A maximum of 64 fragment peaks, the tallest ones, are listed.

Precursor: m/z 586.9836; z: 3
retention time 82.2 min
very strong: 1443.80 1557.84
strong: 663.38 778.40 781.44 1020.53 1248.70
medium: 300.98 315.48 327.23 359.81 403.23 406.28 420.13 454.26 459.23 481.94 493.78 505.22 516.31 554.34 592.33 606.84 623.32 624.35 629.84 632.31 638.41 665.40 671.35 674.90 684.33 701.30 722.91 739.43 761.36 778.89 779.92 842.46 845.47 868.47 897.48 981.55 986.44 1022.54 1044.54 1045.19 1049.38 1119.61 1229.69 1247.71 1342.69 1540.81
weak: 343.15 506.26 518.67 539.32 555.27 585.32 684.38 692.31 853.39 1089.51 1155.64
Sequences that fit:
1. SLDPVKVEIDFINAAK, 0.99
Modifications: none | Formula: C80H131N19O25 | Mass error: -15.5 ppm | Share of listed intensity explained: 44% | Bonds covered: 10 of 15
Marked peaks: 1443.80 y13 | 1020.53 y9 | 663.38 y6 | 778.40 y7 | 779.92 y14^2 | 1540.81 y14-H2O | 623.32 b6-NH3 | 868.47 b8 | 505.22 int(EIDF) | 516.31 y5 | 981.55 b9 | 1229.69 y11-H2O | 624.35 y11^2 | 481.94 y13^3 | 1119.61 y10 | 403.23 y4 | 1247.71 y11 | 739.43 b7

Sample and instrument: Proteins were subjected to digestion with trypsin. Instrument | timsTOF Pro.